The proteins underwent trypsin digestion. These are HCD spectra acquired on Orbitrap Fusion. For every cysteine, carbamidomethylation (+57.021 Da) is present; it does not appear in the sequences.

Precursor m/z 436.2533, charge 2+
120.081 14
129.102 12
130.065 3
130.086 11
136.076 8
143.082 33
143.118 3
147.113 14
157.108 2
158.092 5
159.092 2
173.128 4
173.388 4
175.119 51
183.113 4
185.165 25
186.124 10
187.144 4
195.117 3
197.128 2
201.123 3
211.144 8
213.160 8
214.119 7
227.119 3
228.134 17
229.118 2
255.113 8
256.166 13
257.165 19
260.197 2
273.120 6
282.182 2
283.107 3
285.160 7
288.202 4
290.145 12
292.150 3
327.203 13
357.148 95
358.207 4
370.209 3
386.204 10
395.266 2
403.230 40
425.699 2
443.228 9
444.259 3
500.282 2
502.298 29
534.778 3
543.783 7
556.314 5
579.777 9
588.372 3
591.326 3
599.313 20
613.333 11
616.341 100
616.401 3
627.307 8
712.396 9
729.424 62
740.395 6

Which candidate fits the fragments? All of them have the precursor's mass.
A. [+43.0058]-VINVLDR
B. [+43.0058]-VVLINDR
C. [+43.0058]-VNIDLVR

Candidate A: [+43.0058]-VINVLDR. Matching b and y ions: 9 for A, 4 for B and 5 for C.

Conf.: very likely, 85%
Peak labels: b(1) = 143.082; y(1)-18 = 157.108; y(1)-17 = 158.092; y(1) = 175.119; int VL-28 = 185.165; int NV-28 = 186.124; int LD-28 = 201.123; int VL = 213.160; int NV = 214.119; int IN = 228.134; int LD = 229.118; b(2) = 256.166; y(2)-17 = 273.120; y(2) = 290.145; int INV = 327.203; b(3) = 370.209; y(3)-17 = 386.204; y(3) = 403.230; y(4) = 502.298; y(5)-17 = 599.313; y(5) = 616.341; y(6)-17 = 712.396; y(6) = 729.424